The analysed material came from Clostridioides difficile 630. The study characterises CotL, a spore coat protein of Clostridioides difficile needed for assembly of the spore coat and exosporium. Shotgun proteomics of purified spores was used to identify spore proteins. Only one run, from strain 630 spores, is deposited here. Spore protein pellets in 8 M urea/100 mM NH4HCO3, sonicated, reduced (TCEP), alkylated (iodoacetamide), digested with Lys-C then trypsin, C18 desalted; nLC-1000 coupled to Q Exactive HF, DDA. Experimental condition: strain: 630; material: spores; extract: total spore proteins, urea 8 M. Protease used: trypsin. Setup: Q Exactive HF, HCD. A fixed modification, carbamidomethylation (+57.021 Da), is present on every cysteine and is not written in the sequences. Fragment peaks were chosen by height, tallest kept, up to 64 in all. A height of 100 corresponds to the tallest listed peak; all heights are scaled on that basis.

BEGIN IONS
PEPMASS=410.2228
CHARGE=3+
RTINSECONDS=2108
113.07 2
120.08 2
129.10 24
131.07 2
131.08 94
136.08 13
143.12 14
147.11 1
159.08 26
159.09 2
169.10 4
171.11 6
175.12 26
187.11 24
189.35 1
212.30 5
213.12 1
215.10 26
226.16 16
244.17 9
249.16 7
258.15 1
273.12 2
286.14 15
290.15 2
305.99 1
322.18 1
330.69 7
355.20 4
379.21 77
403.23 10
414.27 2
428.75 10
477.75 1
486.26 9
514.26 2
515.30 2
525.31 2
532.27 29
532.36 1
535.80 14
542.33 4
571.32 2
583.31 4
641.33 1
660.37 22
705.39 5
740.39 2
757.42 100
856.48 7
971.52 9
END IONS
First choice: SAVDVPKEIDR
Reliability: 99%
Calculated mass: 1227.6459 Da
Intensity explained: 86%
Bond coverage: 10 of 10
Source protein: Small ribosomal subunit protein bS6 (rpsF, Q181R5)
Position in protein: 66-76
Protein's organism: Clostridioides difficile
Order taken from the database: none
Matched peaks: 175.12 y1; 290.15 y2; 403.23 y3; 532.27 y4; 660.37 y5; 330.69 y5++; 757.42 y6; 379.21 y6++; 856.48 y7; 428.75 y7++; 971.52 y8; 486.26 y8++; 535.80 y9++; 571.32 y10++; 159.08 b2; 258.15 b3; 273.12 y2-NH3; 514.26 y4-H2O; 322.18 y5-NH3++; 740.39 y6-NH3; 477.75 y8-NH3++; 131.08 a2; 143.12 AV-CO internal; 171.11 AV internal; 187.11 VD-CO internal; 215.10 VD internal; 226.16 PK internal; 286.14 AVD internal; 355.20 PKE internal; 583.31 PKEID internal